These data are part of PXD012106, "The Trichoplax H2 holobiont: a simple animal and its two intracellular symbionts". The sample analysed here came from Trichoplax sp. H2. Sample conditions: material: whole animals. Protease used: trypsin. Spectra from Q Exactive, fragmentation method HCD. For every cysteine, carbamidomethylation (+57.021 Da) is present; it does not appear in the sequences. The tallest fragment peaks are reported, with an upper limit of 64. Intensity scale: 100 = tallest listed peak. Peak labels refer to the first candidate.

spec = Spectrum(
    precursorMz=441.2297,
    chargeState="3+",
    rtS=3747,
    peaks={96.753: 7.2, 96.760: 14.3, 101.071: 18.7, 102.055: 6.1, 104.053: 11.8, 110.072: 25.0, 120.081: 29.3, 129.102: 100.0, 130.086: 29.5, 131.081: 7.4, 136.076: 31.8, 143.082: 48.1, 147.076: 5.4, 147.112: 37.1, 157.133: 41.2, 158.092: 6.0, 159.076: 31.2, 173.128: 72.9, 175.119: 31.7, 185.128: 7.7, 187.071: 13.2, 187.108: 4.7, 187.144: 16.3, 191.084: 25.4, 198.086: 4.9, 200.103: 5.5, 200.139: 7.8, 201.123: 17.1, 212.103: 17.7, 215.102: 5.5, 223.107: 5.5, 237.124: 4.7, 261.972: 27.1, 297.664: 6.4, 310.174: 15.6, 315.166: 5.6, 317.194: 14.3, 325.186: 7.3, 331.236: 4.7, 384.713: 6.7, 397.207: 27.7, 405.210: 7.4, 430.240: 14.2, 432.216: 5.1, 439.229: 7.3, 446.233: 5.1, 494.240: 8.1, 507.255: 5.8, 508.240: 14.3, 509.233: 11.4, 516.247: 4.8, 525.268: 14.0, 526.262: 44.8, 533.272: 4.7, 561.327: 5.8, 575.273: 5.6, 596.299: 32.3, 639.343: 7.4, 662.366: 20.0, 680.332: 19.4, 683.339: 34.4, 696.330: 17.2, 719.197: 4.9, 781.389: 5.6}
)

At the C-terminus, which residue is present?
Lysine, i.e. K.

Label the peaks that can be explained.
y1-H2O (129.10), b5 (526.26), y1 (147.11), y6 (683.34), y5 (596.30), imm(Y) (136.08), a2 (159.08), y1-NH3 (130.09), y3 (397.21), imm(Q) (101.07), y2 (310.17), y4-NH3 (508.24), y4 (525.27), b2 (187.07), b5-NH3 (509.23), b6 (639.34), internal PNL (325.19), y4-H2O (507.26), b3 (315.17), y2-NH3++ (147.08)

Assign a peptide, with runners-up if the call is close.
1. DAKPNLSAQSYK, probability 99%

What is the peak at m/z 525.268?
Ion: y4. m/z: 525.268. Corresponds to the last 4 residues (QSYK), charge 1+.

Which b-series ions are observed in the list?
b2, b3, b5 and b6.